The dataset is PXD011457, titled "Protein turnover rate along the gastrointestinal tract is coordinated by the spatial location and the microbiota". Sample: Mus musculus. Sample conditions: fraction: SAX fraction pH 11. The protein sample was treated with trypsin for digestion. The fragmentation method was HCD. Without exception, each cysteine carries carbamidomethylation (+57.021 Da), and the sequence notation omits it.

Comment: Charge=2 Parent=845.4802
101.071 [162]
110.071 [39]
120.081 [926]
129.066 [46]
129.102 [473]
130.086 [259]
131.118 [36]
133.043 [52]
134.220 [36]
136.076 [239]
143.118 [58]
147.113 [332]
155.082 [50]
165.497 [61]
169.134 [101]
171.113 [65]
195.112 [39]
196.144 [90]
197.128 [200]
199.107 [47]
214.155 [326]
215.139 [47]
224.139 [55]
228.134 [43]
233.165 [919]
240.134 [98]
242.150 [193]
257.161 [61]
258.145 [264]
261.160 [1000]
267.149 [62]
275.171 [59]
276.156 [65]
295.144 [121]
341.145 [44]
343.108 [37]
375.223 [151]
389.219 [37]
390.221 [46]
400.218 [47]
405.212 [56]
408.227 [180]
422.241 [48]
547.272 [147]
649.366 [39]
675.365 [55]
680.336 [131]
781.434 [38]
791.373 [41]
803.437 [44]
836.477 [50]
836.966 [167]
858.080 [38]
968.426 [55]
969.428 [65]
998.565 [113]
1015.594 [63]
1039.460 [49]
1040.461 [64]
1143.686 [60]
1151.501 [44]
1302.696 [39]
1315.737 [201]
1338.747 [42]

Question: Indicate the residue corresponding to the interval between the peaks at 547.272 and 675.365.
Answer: Observed difference: 128.093. Matching residue: lysine (K). Residue mass: 128.095.

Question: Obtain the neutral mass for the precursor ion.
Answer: 1688.946 Da; that is (m/z − 1.00728) times 2.

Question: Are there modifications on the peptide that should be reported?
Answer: Negative.

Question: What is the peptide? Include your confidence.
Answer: QLYLERVLKGDVEK
Est. probability: 0.99
Other possibilities: none in contention

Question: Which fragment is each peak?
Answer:
a1 101.071
y1-H2O 129.102
y1-NH3 130.086
imm Y 136.076
y1 147.113
a2 214.155
b2-H2O 224.139
b2 242.150
y2-H2O 258.145
y2 276.156
y3 375.223
internal-KGDV 400.218
b3 405.212
y5 547.272
b11-H2O^2 649.366
y6 675.365
b6 803.437
parent-H2O^2 836.477
parent-NH3^2 836.966
b8-NH3 998.565
b8 1015.594
b9 1143.686
b11 1315.737

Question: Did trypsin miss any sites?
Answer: Missed cleavage count: 2; located after R6 and K9.

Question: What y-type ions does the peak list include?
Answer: y1, y2, y3, y5 and y6.